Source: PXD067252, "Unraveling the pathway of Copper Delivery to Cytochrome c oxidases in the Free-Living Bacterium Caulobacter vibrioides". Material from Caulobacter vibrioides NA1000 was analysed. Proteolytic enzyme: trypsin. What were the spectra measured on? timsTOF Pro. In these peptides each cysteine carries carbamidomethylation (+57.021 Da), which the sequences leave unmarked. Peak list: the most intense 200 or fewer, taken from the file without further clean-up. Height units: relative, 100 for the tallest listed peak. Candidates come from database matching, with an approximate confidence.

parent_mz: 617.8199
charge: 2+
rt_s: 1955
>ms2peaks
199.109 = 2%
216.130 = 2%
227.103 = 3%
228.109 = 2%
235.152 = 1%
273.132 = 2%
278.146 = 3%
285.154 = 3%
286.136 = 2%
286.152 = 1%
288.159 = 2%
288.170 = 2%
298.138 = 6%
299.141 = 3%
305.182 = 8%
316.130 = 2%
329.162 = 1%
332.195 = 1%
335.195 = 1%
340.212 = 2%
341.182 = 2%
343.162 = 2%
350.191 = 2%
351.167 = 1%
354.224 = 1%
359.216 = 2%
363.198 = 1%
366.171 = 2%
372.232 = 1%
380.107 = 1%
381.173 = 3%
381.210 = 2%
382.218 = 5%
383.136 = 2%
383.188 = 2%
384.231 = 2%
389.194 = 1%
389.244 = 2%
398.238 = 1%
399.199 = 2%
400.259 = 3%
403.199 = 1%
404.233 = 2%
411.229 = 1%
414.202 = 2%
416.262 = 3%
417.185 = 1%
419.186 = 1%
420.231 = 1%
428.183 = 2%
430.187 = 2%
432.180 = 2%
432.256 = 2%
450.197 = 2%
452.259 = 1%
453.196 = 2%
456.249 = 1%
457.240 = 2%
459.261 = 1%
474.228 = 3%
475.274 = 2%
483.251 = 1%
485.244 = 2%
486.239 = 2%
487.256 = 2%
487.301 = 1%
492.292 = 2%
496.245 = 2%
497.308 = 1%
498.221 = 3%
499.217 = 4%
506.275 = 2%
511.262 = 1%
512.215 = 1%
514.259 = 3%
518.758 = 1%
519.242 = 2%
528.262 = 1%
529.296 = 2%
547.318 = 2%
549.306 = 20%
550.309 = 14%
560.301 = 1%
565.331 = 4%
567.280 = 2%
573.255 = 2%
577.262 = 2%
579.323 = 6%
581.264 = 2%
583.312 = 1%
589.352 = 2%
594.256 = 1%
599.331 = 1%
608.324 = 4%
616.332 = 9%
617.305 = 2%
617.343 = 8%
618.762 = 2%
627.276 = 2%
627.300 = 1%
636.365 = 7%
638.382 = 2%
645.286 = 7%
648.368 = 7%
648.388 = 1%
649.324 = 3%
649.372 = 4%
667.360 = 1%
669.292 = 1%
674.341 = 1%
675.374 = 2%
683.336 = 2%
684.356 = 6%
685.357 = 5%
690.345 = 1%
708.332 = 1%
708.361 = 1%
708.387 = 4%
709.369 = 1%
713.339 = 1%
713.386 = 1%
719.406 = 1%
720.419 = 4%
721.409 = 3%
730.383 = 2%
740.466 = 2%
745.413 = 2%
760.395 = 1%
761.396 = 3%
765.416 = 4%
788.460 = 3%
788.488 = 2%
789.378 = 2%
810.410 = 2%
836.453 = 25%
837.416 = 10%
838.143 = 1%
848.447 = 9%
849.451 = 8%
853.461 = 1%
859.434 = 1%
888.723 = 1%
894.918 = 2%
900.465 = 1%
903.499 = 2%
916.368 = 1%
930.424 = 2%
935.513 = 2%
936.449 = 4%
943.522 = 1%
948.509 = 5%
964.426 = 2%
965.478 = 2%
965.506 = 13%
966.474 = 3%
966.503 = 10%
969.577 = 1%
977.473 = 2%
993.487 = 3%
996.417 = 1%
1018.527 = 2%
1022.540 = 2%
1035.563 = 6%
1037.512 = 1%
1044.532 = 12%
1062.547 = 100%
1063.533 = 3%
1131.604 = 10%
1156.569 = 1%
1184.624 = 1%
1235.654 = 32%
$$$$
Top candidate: TAPEAEAFLASK
Certainty: 99%
Monoisotopic mass: 1233.6241 Da; Mass error: +0.9 ppm; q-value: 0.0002; Protein: Histidinol-phosphate aminotransferase 1 (hisC1, Q9A671); Organism: Caulobacter vibrioides; Measured neutral mass: 1233.625 Da; Order taken from the database: T1-A2, F8-L9, A10-K12
Peak annotations: [(216.130, "y2-H2O"), (288.159, "y3-NH3"), (298.138, "int APE"), (299.141, "int APE M+1"), (305.182, "y3"), (332.195, "int AFL"), (381.173, "b4-H2O"), (400.259, "y4-H2O"), (483.251, "y9++"), (498.221, "int PEAEA"), (547.318, "y5-H2O"), (565.331, "y5"), (581.264, "b6-H2O"), (636.365, "y6"), (645.286, "int PEAEAF"), (765.416, "y7"), (836.453, "y8"), (965.506, "y9"), (966.503, "y9 M+1"), (1044.532, "y10-H2O"), (1062.547, "y10")]
Probable co-eluting peptide: TPSVEAVPAFSK (2+, m/z 616.83): b2 199.109, y5 549.306, y6 648.368, b7 684.356, y7 719.406, y8 848.447, y11 1131.604